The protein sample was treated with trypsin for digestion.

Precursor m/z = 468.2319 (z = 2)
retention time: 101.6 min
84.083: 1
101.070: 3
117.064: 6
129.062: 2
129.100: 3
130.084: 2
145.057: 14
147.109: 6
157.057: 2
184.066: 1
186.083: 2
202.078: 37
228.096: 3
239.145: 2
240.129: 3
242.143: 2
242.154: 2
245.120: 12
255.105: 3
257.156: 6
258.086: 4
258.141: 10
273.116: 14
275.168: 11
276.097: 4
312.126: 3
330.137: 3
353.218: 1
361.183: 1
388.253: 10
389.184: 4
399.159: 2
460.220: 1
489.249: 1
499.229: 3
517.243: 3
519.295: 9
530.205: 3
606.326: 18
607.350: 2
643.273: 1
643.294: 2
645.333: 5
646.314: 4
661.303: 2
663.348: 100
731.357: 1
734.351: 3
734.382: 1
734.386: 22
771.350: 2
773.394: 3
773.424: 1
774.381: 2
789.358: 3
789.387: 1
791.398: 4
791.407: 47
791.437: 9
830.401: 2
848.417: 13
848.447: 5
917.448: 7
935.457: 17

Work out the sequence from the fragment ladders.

Neutral mass 934.449 Da (precursor m/z 468.2319, 2+).

Reading from the C-terminal end, the y series starts at water plus a proton (19.018):
y2 275.168: +256.150 = possibly K + Q
y3 388.253: +113.085 = L/I
y4 519.295: +131.042 = M
y5 606.326: +87.031 = S
y6 663.348: +57.022 = G
y7 734.386: +71.038 = A
y8 791.407: +57.021 = G
y9 848.417: +57.010 = G
Remainder from the last y ion to MH+: 87.04 = S

b series | from N-terminus | start H+ (1.007):
b(n) 273.116: +272.109 = an open gap
b(n) 330.137: +57.021 = G
b(n) 661.303: +331.166 = an open gap
b(n) 789.358: +128.055 = Q
Spacing between the final b ion and MH+ minus water: 128.09 = K

Assigned peptide SGGAGSMLQK, theoretical mass 934.454 Da. Note that the steps do not separate L from I.

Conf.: 0.99
Peak identities:
| m/z | ion |
|---|---|
| 275.168 | y2 |
| 388.253 | y3 |
| 519.295 | y4 |
| 606.326 | y5 |
| 663.348 | y6 |
| 734.386 | y7 |
| 791.407 | y8 |
| 848.417 | y9 |
| 273.116 | b4 |
| 330.137 | b5 |
| 661.303 | b8 |
| 789.358 | b9 |
| 130.084 | y1-17 |
| 258.141 | y2-17 |
| 645.333 | y6-18 |
| 646.314 | y6-17 |
| 773.394 | y8-18 |
| 774.381 | y8-17 |
| 255.105 | b4-18 |
| 312.126 | b5-18 |
| 399.159 | b6-18 |
| 530.205 | b7-18 |
| 643.294 | b8-18 |
| 771.350 | b9-18 |
| 117.064 | a2 |
| 935.457 | precursor |
| 389.184 | GSML internal |
| 460.220 | SMLQ internal |
| 101.070 | Imm-Q |